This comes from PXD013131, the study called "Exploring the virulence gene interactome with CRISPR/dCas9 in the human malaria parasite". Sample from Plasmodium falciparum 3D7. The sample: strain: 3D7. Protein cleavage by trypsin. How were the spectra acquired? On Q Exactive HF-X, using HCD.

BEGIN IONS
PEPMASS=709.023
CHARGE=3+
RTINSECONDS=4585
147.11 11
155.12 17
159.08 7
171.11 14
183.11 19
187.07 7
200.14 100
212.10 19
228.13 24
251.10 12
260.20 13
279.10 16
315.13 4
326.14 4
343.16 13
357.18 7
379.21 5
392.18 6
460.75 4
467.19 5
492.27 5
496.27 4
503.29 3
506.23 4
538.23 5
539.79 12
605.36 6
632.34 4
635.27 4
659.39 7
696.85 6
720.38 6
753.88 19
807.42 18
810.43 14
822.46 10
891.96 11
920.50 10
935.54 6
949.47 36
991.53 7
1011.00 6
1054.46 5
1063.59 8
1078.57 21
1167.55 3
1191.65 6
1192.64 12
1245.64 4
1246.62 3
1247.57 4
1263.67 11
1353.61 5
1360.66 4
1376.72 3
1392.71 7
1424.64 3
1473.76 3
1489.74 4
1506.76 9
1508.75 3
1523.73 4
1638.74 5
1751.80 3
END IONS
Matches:
#1 NIDYINEAEQIYRNELK - almost certain
PTMs: none
Elemental formula: C93H145N25O32
Calculated monoisotopic mass: 2124.0487 Da
Explained intensity: 59%
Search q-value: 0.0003
Source protein: Nucleolar protein 56 (PF3D7_1118500, Q8III3)
Protein positions: 419-435
Protein's organism: Plasmodium falciparum
Observed mass: 2124.047 Da
Peak identities:
m/z 147.11: y1 +K
m/z 260.20: y2 +L
m/z 503.29: y4 +NE
m/z 659.39: y5 +R
m/z 822.46: y6 +Y
m/z 935.54: y7 +I
m/z 1063.59: y8 +Q
m/z 1192.64: y9 +E
m/z 1263.67: y10 +A
m/z 632.34: y10^2+
m/z 1392.71: y11 +E
m/z 1506.76: y12 +N
m/z 753.88: y12^2+
m/z 810.43: y13^2+ +I
m/z 891.96: y14^2+ +Y
m/z 949.47: y15^2+ +D
m/z 228.13: b2 +NI
m/z 343.16: b3 +D
m/z 506.23: b4 +Y
m/z 1489.74: y12-NH3
m/z 326.14: b3-NH3
m/z 200.14: a2
m/z 251.10: int(DY-CO)
m/z 279.10: int(DY)
m/z 315.13: int(NEA)
m/z 357.18: int(INE)
m/z 392.18: int(IDY)